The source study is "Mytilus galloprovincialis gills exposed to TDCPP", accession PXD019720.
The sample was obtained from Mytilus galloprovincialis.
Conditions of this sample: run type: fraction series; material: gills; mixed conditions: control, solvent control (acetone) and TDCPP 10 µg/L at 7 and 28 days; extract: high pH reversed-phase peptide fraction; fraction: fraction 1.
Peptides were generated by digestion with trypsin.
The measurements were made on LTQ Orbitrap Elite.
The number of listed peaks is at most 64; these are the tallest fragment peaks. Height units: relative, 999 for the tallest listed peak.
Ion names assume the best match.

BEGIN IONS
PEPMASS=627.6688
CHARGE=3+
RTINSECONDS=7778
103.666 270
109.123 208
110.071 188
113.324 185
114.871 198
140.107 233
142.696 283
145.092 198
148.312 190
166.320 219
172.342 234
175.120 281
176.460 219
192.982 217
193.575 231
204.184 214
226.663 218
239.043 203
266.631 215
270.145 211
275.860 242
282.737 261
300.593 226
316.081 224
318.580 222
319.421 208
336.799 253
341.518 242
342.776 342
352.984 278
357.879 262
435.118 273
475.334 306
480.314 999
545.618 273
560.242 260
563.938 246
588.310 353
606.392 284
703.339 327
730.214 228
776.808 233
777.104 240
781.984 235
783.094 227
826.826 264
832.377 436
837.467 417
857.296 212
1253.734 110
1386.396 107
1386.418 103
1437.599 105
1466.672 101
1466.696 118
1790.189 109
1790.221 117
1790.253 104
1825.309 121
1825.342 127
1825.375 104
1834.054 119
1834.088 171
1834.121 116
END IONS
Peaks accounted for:
y1 +R 175.120
y5 588.310
y6 +D 703.339
y7 +E 832.377
b2 +[+229.1629]-LH 480.314
b5 +LED 837.467
Imm-H 110.071
Potential peptides:
  [+229.1629]-LHLEDVLEDSPQTR: 0.90
Chemical formula: C78[13C]4H134N21[15N]O28
Calculated monoisotopic mass: 1879.9842 Da
Mass error: +0.2 ppm
Matched intensity: 20%
Cleavages seen: 6 of 13
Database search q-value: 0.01
Source protein: DCC-interacting protein 13 alpha (MGAL_10B013385, A0A8B6C3Q9)
Species: Mytilus galloprovincialis